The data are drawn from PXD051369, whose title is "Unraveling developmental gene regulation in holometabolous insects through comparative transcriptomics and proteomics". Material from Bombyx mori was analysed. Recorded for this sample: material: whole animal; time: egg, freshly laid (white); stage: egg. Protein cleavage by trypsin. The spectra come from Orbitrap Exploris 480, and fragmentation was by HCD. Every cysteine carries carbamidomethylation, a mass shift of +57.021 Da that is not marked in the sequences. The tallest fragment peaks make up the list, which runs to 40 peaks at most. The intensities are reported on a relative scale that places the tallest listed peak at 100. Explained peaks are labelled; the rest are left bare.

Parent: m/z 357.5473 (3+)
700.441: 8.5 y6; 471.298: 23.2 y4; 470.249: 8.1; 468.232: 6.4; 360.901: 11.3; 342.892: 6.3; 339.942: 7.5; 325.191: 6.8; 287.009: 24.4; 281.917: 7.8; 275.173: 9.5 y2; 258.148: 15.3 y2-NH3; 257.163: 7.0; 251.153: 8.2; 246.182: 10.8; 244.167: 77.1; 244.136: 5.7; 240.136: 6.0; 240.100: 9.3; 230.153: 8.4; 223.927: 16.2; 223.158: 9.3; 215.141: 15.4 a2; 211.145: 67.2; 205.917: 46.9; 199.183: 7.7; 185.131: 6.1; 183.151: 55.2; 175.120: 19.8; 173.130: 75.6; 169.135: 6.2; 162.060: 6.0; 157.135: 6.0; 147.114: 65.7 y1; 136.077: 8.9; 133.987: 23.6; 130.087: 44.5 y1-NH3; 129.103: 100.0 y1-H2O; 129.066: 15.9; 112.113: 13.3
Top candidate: IEQTKPVQK - almost certain
Molecular formula: C47H83N13O15 | Calculated monoisotopic mass: 1069.6132 Da | Precursor error: +6.4 ppm | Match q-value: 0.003 | Species: Bombyx mori | Stretches of unproven order: I1-Q3, T4-K5, P6-V7